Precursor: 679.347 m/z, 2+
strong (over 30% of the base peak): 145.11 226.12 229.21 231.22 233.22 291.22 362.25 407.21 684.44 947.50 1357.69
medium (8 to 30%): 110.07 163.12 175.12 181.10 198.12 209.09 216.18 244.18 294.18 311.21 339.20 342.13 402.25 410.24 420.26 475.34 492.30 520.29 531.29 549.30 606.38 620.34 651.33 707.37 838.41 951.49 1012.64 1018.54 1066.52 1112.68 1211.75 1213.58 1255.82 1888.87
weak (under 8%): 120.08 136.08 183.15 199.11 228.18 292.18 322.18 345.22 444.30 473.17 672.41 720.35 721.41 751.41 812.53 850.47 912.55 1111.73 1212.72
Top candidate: [+144.1021]-FDLMSAEEK[+144.1021]
Match confidence: 99%
Competing matches: -
PTMs: an iTRAQ 4-plex tag on the N-terminus and an iTRAQ 4-plex tag on K9; Molecular formula: C54[13C]6H96N12[15N]2O19S; Theoretical neutral mass: 1356.6839 Da; Measured neutral mass: 1356.679 Da; Order not shown by the fragments: none
Peak annotations: 291.22 (y1), 420.26 (y2), 549.30 (y3), 620.34 (y4), 707.37 (y5), 838.41 (y6), 951.49 (y7), 1066.52 (y8), 292.18 (b1), 407.21 (b2), 520.29 (b3), 651.33 (b4), 402.25 (y2-H2O), 531.29 (y3-H2O), 720.35 (b5-H2O), 492.30 (a3), 1357.69 (parent), 120.08 (imm. F), 145.11 (cleaved tag)

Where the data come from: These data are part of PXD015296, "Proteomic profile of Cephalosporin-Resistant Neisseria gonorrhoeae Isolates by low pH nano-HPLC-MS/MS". The sample was taken from Neisseria gonorrhoeae. Sample details: material: cells; medium: GC agar; time: 20 h growth; extract: whole-cell lysate, tryptic peptides; itraq channels: reference strain ATCC 49226 (114) and three cephalosporin-resistant clinical isolates (115, 116, 117). Enzyme used for proteolysis: trypsin. Source instrument: Q Exactive.